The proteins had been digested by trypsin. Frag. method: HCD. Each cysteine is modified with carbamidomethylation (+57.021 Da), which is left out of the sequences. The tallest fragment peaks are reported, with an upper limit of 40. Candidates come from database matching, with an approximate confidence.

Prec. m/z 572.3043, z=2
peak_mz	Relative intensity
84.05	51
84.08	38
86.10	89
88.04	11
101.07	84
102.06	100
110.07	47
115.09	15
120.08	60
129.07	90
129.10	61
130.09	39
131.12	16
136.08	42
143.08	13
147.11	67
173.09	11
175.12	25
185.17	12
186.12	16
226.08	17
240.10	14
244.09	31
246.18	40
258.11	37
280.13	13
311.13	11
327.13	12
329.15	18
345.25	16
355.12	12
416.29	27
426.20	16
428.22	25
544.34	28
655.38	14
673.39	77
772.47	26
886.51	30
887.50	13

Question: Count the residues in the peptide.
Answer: 11 residues in total.

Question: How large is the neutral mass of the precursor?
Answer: 1142.594 Da, where the mass equals 2 times (m/z − 1.00728).

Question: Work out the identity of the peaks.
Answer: [(147.11, "y1+"), (246.18, "y2+"), (345.25, "y3+"), (416.29, "y4+"), (544.34, "y5+"), (673.39, "y6+"), (886.51, "y8+"), (129.07, "b2+"), (258.11, "b3+"), (129.10, "y1-H2O+"), (130.09, "y1-NH3+"), (655.38, "y6-H2O+"), (240.10, "b3-H2O+"), (355.12, "b4-NH3+"), (101.07, "a2+"), (226.08, "internal-EN-H2O"), (244.09, "internal-EN"), (311.13, "internal-EQA-H2O"), (329.15, "internal-EQA"), (428.22, "internal-VEQA"), (84.05, "E-H2O immonium"), (84.08, "K-NH3 immonium"), (102.06, "E immonium")]

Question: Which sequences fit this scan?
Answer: GAENVEQAVVK
Probability correct: 99%